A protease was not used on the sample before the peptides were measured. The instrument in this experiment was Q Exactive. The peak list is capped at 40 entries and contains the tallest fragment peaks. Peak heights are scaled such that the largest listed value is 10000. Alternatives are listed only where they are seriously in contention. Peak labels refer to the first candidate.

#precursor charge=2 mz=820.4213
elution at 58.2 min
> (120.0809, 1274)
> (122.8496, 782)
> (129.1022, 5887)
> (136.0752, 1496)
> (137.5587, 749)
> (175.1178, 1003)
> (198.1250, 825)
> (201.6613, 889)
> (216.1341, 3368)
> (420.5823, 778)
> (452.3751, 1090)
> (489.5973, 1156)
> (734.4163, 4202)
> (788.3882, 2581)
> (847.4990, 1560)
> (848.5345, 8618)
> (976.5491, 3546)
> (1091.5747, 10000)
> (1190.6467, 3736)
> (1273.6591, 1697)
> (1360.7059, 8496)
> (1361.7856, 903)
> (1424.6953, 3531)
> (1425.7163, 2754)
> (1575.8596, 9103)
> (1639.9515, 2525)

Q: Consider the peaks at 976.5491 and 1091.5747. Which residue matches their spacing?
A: gap=115.0256; residue=aspartate (D); residue mass=115.0269

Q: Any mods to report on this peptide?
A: Yes, the peptide bears oxidation on M4.

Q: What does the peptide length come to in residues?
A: The peptide has 14 residues.

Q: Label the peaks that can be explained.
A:
m/z 175.1178: y(1) +R
m/z 734.4163: y(6)
m/z 847.4990: y(7) +L
m/z 976.5491: y(8) +E
m/z 1091.5747: y(9) +D
m/z 1190.6467: y(10) +V
m/z 1424.6953: y(12) +SM(+15.99)
m/z 216.1341: b(2) +SK
m/z 1360.7059: y(12)-CH4SO
m/z 198.1250: b(2)-H2O
m/z 120.0809: Imm-F

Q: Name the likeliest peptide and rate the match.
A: SKSM(+15.99)VDELFAEIVR, confident, 99%

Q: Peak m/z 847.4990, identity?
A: The ion at m/z 847.4990 is y(7), corresponding to the last 7 residues (LFAEIVR), charge 1+.